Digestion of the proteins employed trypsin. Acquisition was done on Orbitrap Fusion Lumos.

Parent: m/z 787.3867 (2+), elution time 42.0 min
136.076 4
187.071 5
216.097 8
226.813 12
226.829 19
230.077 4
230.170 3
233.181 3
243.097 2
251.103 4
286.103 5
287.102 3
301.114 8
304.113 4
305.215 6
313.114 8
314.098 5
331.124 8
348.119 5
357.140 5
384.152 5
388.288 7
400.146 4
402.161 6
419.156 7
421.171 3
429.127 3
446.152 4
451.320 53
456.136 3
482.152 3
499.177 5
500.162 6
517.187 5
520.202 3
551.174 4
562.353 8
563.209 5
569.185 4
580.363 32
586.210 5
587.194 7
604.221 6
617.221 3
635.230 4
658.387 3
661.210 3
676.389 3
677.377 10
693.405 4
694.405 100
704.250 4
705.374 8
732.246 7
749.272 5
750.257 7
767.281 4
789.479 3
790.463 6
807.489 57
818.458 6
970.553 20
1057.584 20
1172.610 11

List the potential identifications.
ADNTDSYINEK[+304.2071]
ID confidence: firm, 99%
Alternative assignments: none close

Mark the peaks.
Imm-Y = 136.076 | b2 = 187.071 | NT internal = 216.097 | DN internal = 230.077 | SY internal = 251.103 | TDS-H2O internal = 286.103 | b3 = 301.114 | TDS internal = 304.113 | cleaved tag = 305.215 | DNT-H2O internal = 313.114 | DNT internal = 331.124 | b4-H2O = 384.152 | b4 = 402.161 | DNTD internal = 446.152 | y1 = 451.320 | b5-H2O = 499.177 | b5-NH3 = 500.162 | b5 = 517.187 | y2-H2O = 562.353 | y2 = 580.363 | b6-H2O = 586.210 | b6-NH3 = 587.194 | b6 = 604.221 | y3-H2O = 676.389 | y3-NH3 = 677.377 | y3 = 694.405 | b7-H2O = 749.272 | b7-NH3 = 750.257 | b7 = 767.281 | y4-H2O = 789.479 | y4-NH3 = 790.463 | y4 = 807.489 | y5 = 970.553 | y6 = 1057.584 | y7 = 1172.610

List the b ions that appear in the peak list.
b2, b3, b4, b5, b6 and b7.

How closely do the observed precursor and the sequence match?
Expected m/z 787.3869; deviation -0.2 ppm.

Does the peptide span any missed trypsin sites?
It has none.

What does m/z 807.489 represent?
The m/z 807.489 peak is y4, meaning the last 4 residues (INEK), charge 1+.